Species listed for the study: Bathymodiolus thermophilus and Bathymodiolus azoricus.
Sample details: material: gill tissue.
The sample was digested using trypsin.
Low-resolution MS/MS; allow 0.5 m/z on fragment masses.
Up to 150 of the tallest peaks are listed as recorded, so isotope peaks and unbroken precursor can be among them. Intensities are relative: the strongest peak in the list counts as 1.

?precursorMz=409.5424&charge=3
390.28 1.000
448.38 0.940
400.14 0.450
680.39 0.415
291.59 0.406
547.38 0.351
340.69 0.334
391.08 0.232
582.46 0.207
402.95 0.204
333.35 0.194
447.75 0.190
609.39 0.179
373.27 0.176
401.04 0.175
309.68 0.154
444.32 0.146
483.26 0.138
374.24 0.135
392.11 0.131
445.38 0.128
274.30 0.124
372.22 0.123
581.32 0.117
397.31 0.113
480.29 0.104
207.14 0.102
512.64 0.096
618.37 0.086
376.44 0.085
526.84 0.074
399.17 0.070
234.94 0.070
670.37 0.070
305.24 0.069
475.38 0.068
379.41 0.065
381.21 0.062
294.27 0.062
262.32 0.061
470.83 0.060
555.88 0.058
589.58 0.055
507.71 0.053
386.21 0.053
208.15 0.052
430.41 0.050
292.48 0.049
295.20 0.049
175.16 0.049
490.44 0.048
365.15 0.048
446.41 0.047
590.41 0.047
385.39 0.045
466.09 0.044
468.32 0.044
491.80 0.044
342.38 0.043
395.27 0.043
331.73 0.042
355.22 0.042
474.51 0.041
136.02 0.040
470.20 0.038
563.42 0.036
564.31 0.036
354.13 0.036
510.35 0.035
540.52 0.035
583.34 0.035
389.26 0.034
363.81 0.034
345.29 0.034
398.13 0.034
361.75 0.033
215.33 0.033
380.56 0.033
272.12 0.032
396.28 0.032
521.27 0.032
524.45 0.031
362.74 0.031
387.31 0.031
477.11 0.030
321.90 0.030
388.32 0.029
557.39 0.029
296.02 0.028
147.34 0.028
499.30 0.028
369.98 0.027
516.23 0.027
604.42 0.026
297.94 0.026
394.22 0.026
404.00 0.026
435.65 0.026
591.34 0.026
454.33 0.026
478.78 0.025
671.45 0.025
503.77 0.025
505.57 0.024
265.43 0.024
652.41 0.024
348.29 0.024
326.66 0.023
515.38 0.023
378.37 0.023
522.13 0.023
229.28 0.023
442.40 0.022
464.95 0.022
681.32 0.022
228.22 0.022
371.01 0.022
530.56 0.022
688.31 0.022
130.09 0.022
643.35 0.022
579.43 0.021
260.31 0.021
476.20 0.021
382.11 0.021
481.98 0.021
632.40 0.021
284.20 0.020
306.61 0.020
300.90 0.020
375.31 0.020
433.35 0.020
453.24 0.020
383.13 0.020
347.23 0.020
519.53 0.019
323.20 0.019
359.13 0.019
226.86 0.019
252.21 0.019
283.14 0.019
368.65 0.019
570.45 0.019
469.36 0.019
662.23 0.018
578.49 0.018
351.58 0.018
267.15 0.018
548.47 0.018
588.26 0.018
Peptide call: HSGVVEAVDASR
Confidence: near certain, 99%
Modifications: none; Precursor error: +0.2 ppm; Matched intensity: 39%; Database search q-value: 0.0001; Stretches of unproven order: H1-V5
Peak identities: 175.16 -> y1; 333.35 -> y3; 448.38 -> y4; 547.38 -> y5; 274.30 -> y5^2+; 618.37 -> y6; 309.68 -> y6^2+; 480.29 -> b5; 609.39 -> b6; 680.39 -> b7; 340.69 -> b7^2+; 390.28 -> b8^2+; 447.75 -> b9^2+; 483.26 -> b10^2+; 207.14 -> b2-H2O; 548.47 -> y5 M+1; 681.32 -> b7 M+1